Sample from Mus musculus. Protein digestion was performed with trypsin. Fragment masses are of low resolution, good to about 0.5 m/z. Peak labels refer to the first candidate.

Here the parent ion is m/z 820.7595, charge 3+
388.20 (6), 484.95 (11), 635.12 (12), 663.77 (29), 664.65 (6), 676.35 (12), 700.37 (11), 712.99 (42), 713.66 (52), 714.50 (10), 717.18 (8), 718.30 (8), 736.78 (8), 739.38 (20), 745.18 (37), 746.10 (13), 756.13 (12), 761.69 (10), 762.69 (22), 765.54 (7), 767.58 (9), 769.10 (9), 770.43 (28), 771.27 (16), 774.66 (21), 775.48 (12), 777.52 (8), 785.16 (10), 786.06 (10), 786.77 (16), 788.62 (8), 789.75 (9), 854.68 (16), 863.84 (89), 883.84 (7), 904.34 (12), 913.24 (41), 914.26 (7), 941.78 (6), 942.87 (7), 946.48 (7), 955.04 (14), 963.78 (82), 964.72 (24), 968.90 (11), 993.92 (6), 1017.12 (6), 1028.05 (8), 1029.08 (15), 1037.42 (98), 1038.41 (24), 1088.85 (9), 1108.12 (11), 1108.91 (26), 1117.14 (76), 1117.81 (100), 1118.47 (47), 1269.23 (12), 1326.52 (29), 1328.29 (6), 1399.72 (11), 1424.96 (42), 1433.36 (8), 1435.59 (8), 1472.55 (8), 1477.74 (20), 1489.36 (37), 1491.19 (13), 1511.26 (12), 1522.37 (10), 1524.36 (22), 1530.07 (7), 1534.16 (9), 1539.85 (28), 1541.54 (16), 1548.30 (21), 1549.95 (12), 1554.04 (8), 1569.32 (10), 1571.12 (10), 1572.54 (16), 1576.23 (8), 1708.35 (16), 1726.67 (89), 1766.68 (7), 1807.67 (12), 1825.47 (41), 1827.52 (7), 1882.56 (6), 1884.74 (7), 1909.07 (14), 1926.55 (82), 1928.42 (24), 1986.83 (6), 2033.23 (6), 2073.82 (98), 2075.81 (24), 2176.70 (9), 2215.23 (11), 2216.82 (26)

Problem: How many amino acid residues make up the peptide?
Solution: 20 amino acid residues.

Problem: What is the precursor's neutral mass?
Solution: 2459.257 Da, found by subtracting 1.00728 from the m/z and multiplying the difference by 3.

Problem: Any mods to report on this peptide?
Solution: Yep: carbamidomethylation on C3.

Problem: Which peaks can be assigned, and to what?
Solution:
y(7): 968.90
y(7) 2+: 484.95
y(10) 2+ +GQD: 635.12
y(11) 2+ +G: 663.77
y(12) +V: 1424.96
y(12) 2+: 712.99
y(13) +D: 1539.85
y(13) 2+: 770.43
y(14) 2+ +W: 863.84
y(15) 2+ +V: 913.24
y(16) 2+ +T: 963.78
y(17) 2+ +F: 1037.42
y(18) 2+ +C[Carbamidomethyl]: 1117.14
y(18) 3+: 745.18
b(3) +NIC[Carbamidomethyl]: 388.20
b(17) 2+: 993.92
y(13)-H2O 2+: 761.69
y(14)-H2O 2+: 854.68
y(17)-H2O 2+: 1028.05
y(15)-H2O 2+ or b(7)-NH3: 904.34

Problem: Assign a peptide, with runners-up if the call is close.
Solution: NIC[Carbamidomethyl]FTVWDVGGQDKIRPLWR
Confidence: 99%

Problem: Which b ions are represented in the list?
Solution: b3 and b17.

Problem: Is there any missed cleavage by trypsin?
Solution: 1, on the C-terminal side of K14.

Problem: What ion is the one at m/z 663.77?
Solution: The ion y(11) 2+ gives the peak at m/z 663.77; it corresponds to the last 11 residues (GGQDKIRPLWR), charge 2+.

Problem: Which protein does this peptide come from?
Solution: ADP-ribosylation factor 4 (Arf4, P61750), residues 60 to 79 (other genes whose proteins hold it: 1).